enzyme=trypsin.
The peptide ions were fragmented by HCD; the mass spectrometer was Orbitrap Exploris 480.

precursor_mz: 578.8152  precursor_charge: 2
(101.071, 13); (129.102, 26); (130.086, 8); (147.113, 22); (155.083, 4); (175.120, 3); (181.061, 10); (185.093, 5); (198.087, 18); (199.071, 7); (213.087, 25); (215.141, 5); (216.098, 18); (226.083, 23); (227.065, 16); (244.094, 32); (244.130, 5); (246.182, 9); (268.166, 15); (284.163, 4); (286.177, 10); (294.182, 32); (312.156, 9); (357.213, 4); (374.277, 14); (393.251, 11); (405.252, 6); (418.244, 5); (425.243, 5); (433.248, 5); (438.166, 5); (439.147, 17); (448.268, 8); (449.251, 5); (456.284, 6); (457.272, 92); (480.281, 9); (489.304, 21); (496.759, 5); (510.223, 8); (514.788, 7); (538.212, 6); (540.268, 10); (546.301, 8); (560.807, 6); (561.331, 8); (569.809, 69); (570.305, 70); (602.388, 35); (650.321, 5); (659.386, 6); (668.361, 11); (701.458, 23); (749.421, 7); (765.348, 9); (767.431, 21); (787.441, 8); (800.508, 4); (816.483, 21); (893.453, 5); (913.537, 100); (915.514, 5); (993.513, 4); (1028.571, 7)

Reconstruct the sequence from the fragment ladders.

In neutral form, the 2+ precursor at m/z 578.8152 has a mass of 1155.616 Da.

The y ladder begins at 19.018 (water plus a proton) and is read from the C-terminus:
y1 147.113: +128.095 = K
y2 246.182: +99.069 = V
y3 374.277: +128.095 = K
y4 489.304: +115.027 = D
y5 602.388: +113.084 = L/I
y6 701.458: +99.070 = V
y7 816.483: +115.025 = D
y8 913.537: +97.054 = P
y9 1028.571: +115.034 = D
Last y ion to whole peptide (MH+): 128.05 = Q

Record: peptide QDPDVIDKVK, matched; mass 1155.614 Da, calculated. The steps do not tell L from I, so the letters chosen there are not shown by the ladders.

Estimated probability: 99%
What each peak is: 101.071 [a(1)] | 129.102 [y(1)-18] | 130.086 [y(1)-17] | 147.113 [y(1)] | 185.093 [int(DP-28)] | 213.087 [int(DP)] | 216.098 [a(2)] | 226.083 [b(2)-18] | 227.065 [b(2)-17] | 244.094 [b(2)] | 244.130 [int(DK)] | 246.182 [y(2)] | 312.156 [int(PDV)] | 357.213 [int(IDK)] | 374.277 [y(3)] | 425.243 [int(PDVI)] | 438.166 [b(4)-18] | 439.147 [b(4)-17] | 448.268 [y(8)-18^2] | 456.284 [int(VIDK)] | 457.272 [y(8)^2] | 489.304 [y(4)] | 496.759 [b(9)-18^2] | 514.788 [y(9)^2] | 538.212 [b(5)-17] | 540.268 [int(PDVID)] | 569.809 [prec-18^2] | 570.305 [prec-17^2] | 602.388 [y(5)] | 650.321 [b(6)-18] | 668.361 [int(PDVIDK)] | 701.458 [y(6)] | 765.348 [b(7)-18] | 816.483 [y(7)] | 913.537 [y(8)] | 1028.571 [y(9)]